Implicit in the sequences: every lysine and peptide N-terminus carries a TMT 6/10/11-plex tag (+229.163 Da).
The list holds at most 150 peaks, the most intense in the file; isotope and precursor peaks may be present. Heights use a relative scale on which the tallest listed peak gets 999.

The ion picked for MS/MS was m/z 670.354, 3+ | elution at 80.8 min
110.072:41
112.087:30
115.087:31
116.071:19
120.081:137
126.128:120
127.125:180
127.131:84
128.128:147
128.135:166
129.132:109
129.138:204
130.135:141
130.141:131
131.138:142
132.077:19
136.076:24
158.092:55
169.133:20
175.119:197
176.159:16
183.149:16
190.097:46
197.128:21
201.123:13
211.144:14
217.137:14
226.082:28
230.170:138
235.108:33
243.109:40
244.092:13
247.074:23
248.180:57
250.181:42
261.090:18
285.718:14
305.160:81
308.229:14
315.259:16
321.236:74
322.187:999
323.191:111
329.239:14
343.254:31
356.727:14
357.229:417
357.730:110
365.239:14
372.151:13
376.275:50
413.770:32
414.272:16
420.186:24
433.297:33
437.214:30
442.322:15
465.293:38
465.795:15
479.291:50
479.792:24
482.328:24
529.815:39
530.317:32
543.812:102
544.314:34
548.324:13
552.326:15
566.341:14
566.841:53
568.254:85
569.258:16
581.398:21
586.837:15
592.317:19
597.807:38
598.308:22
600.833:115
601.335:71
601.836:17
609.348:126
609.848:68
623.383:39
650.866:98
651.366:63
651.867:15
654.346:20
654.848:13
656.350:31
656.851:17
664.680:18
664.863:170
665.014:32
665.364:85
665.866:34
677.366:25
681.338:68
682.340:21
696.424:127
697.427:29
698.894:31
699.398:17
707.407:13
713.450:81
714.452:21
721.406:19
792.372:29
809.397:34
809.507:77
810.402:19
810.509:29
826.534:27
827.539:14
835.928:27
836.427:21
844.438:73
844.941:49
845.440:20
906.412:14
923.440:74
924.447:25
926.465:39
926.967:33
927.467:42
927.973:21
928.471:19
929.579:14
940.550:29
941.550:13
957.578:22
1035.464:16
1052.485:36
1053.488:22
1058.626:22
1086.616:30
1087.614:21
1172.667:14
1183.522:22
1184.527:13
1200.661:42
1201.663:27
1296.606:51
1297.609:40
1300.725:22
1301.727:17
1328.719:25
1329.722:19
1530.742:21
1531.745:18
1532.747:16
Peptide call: IRVDIMENQIMDFR (very strong)
Modified residues: only the fixed ones
Formula: C84[13C]4H146N23[15N]O25S2
Share of listed intensity explained: 79%
Bond coverage: 12 of 13
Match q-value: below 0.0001
Order taken from the database: V3-D4
Labelled peaks: immonium R-NH3 (112.09), immonium F (120.08), reporter ion (126.13), reporter ion (127.13), reporter ion (127.13), reporter ion (128.13), reporter ion (128.14), reporter ion (129.13), reporter ion (129.14), reporter ion (130.14), reporter ion (130.14), reporter ion (131.14), y1-NH3 (158.09), y1 (175.12), EN-H2O internal (226.08), cleaved tag (230.17), NQ internal (243.11), EN internal (244.09), MD internal (247.07), b2(2+) (250.18), ME internal (261.09), y2-NH3 (305.16), a1 (315.26), y2 (322.19), y2+i (323.19), b1 (343.25), b4(2+) (357.23), b4(2+)+i (357.73), ENQ internal (372.15), b5(2+) (413.77), b5(2+)+i (414.27), y3-NH3 (420.19), y3 (437.21), b6(2+) (479.29), b6(2+)+i (479.79), b2-NH3 (482.33), b7(2+) (543.81), b7(2+)+i (544.31), y4 (568.25), y4+i (569.26), b3-NH3 (581.40), b8-NH3(2+) (592.32), b8(2+) (600.83), b8(2+)+i (601.34), b8(2+)+2i (601.84), b9-NH3(2+) (656.35), b9-NH3(2+)+i (656.85), prec-NH3(3+) (664.68), b9(2+) (664.86), prec-NH3(3+)+i (665.01), b9(2+)+i (665.36), b9(2+)+2i (665.87), y5 (681.34), y5+i (682.34), b4-NH3 (696.42), b4-NH3+i (697.43), b4 (713.45), b4+i (714.45), b10(2+) (721.41), y6-NH3 (792.37), y6 (809.40), b5-NH3 (809.51), y6+i (810.40), b5-NH3+i (810.51), b5 (826.53), b5+i (827.54), b12-NH3(2+) (835.93), b12-NH3(2+)+i (836.43), b12(2+) (844.44), b12(2+)+i (844.94), b12(2+)+2i (845.44), y7-NH3 (906.41), y7 (923.44), y7+i (924.45), a6 (929.58), b6-NH3 (940.55), b6-NH3+i (941.55), b6 (957.58), y8-NH3 (1035.46), y8 (1052.49), y8+i (1053.49), a7 (1058.63), b7 (1086.62), b7+i (1087.61), a8 (1172.67), y9 (1183.52), y9+i (1184.53), b8 (1200.66), b8+i (1201.66), y10 (1296.61), y10+i (1297.61), a9 (1300.73), a9+i (1301.73), b9 (1328.72), b9+i (1329.72)

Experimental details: organism=Equus caballus. Sample conditions: strain: Warmblood; material: gluteus medius muscle; mixed groups: myofibrillar myopathy and control horses in one TMT10 set; extract: RIPA buffer protein extract, tryptic peptides. Digestion was done with trypsin. Which instrument? Q Exactive HF.